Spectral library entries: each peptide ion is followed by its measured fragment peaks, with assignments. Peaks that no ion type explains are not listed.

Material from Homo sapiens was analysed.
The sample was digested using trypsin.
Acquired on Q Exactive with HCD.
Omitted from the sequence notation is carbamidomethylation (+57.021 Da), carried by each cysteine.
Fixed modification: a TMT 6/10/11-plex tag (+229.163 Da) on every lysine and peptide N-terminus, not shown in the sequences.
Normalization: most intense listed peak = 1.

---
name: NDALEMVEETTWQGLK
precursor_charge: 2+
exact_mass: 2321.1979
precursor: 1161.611
mass_to_charge: [159.092,230.171,344.214,376.276,459.241,489.361,502.284,530.278,546.382,615.372,643.362,657.417,674.441,744.407,772.405,860.521,903.446,961.572,1002.516,1062.623,1131.557,1152.606,1153.096,1260.596,1320.706,1361.647,1419.763,1444.696,1550.808]
rel: [0.09,1.00,0.21,0.80,0.93,0.19,0.09,0.57,0.64,0.13,0.45,0.13,0.33,0.12,0.84,0.27,0.54,0.17,0.34,0.17,0.23,0.10,0.16,0.17,0.18,0.08,0.11,0.10,0.13]
assignment: ["imm(W)","intact tag","b1","y1","b2","y2","a3","b3","y3","a4","b4","y4-NH3","y4","a5","b5","y5","b6","y6","b7","y7","b8","prec-H2O++","prec-NH3++","b9","y9","b10","y10","b11-H2O","y11"]
How sure: 99%

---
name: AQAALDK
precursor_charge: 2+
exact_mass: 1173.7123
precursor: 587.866
mass_to_charge: [230.171,273.213,301.209,376.277,401.271,429.267,472.310,491.304,500.304,571.340,579.356,604.388,667.400,675.428,684.426,746.462,799.454,874.521]
rel: [1.00,0.14,0.23,0.59,0.07,0.24,0.06,0.13,0.14,0.21,0.06,0.10,0.07,0.16,0.10,0.13,0.31,0.09]
assignment: ["intact tag","a1","b1","y1","a2","b2","a3","y2","b3","b4","prec-NH3++","y3","b5-NH3","y4","b5","y5","b6","y6"]
How sure: 99%